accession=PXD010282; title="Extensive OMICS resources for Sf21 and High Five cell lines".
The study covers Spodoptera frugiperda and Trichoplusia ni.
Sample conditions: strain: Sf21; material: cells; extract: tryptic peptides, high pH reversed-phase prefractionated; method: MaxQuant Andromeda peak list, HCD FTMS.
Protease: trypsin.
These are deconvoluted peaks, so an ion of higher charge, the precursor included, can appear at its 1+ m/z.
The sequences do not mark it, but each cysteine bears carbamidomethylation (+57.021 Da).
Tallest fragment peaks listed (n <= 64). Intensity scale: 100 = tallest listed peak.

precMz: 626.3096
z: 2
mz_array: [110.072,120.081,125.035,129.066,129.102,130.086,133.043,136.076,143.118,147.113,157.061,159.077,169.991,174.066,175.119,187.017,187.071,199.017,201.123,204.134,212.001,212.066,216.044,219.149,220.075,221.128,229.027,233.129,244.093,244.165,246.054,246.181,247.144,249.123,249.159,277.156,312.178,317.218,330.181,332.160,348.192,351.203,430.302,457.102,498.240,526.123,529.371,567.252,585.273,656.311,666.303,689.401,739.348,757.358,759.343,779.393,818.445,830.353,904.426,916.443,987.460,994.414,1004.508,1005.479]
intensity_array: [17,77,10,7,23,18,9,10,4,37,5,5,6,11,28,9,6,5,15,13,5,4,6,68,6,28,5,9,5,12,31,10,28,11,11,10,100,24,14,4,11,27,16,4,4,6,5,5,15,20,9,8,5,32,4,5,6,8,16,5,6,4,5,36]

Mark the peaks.
175.12 -> y1, 312.18 -> y2, 498.24 -> y4, 585.27 -> y5, 656.31 -> y6, 757.36 -> y7, 904.43 -> y8, 1005.48 -> y9, 247.14 -> b2, 348.19 -> b3, 739.35 -> y7-H2O, 987.46 -> y9-H2O, 330.18 -> b3-H2O, 219.15 -> a2, 159.08 -> AS internal, 187.07 -> AD internal, 201.12 -> VT internal, 221.13 -> TF-CO internal, 249.12 -> TF internal, 110.07 -> Imm-H, 120.08 -> Imm-F

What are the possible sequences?
FVTFTASADHR
Conf.: confident

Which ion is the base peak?
The ion observed at m/z 312.178 is y2. It represents the last 2 residues (HR), charge 1+.

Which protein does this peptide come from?
dihydrolipoyllysine-residue acetyltransferase (SFRICE_021800, A0A2H1W3Q8, Spodoptera frugiperda), residues 463 to 473 (not unique: other genes encoding it, 1).

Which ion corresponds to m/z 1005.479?
At m/z 1005.479: y9, corresponding to the last 9 residues (TFTASADHR), charge 1+.

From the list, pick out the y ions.
y1, y2, y4, y5, y6, y7, y8 and y9.